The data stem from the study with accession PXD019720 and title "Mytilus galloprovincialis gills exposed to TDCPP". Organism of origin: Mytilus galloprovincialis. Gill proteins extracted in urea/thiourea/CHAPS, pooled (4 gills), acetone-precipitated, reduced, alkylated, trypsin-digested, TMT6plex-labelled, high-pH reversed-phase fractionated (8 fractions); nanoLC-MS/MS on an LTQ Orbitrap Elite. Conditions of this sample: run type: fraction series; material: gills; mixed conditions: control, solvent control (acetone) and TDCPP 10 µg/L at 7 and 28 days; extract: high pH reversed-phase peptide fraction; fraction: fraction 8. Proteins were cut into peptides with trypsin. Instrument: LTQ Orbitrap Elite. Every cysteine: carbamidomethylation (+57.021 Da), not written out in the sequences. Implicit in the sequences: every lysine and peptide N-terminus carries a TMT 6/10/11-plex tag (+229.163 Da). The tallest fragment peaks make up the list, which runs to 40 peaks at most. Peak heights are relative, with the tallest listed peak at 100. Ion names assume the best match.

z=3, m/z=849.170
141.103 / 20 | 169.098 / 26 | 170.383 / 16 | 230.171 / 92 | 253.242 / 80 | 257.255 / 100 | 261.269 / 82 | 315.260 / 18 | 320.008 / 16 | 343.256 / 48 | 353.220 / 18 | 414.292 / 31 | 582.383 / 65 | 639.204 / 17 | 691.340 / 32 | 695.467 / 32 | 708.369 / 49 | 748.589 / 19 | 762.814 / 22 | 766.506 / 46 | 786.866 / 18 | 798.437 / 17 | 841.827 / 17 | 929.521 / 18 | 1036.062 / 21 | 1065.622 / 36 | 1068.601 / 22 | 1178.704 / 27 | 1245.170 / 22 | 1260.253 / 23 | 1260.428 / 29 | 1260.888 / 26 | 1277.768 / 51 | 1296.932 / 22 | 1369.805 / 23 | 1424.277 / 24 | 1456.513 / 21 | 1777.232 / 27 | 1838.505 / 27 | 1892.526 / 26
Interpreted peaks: 230.171 is cleaved tag | 315.260 is a1 | 343.256 is b1 | 353.220 is APAL internal | 414.292 is b2 | 582.383 is b4 | 691.340 is y6-NH3 | 695.467 is b5 | 708.369 is y6 | 766.506 is b6 | 1065.622 is y7 | 1068.601 is b9 | 1178.704 is y8 | 1277.768 is y9
Putative IDs:
1) IAPALAMGNTVVLKPATYTR (high, 99%)
Modified residues: only the fixed ones
Share of listed intensity explained: 43%
Bond coverage: 10 of 19
From protein: Aldehyde dehydrogenase (NAD+) (MGAL_10B059249, A0A8B6EPI5)
Residues: 190-209
Species: Mytilus galloprovincialis
Neutral mass: 2544.488 Da
Residues the ladder does not order: P3-A4, M7-N9, T10-V11, P15-R20